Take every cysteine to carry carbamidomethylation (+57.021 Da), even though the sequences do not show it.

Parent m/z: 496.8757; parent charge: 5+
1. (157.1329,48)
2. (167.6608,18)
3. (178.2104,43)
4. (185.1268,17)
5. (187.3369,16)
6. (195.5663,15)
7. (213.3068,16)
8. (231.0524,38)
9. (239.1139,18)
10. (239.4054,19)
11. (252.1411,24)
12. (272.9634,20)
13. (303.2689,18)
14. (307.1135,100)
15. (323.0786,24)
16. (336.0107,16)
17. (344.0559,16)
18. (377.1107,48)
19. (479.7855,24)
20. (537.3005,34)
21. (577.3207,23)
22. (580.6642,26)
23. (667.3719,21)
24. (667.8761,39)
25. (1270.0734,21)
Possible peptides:
1. ALEAVEQHGIVFIDEIDKVAKR 0.60
Precursor neutral mass: 2479.342 Da
Peak identities:
1. (157.1329,48) (a2)
2. (167.6608,18) (?)
3. (178.2104,43) (?)
4. (185.1268,17) (b2)
5. (187.3369,16) (?)
6. (195.5663,15) (?)
7. (213.3068,16) (?)
8. (231.0524,38) (?)
9. (239.1139,18) (?)
10. (239.4054,19) (?)
11. (252.1411,24) (?)
12. (272.9634,20) (?)
13. (303.2689,18) (?)
14. (307.1135,100) (?)
15. (323.0786,24) (?)
16. (336.0107,16) (?)
17. (344.0559,16) (?)
18. (377.1107,48) (?)
19. (479.7855,24) (y8++)
20. (537.3005,34) (y9++)
21. (577.3207,23) (?)
22. (580.6642,26) (y15+++)
23. (667.3719,21) (y11++)
24. (667.8761,39) (?)
25. (1270.0734,21) (?)

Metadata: The protease used was trypsin. Instrument: Orbitrap Fusion Lumos (fragmentation by HCD).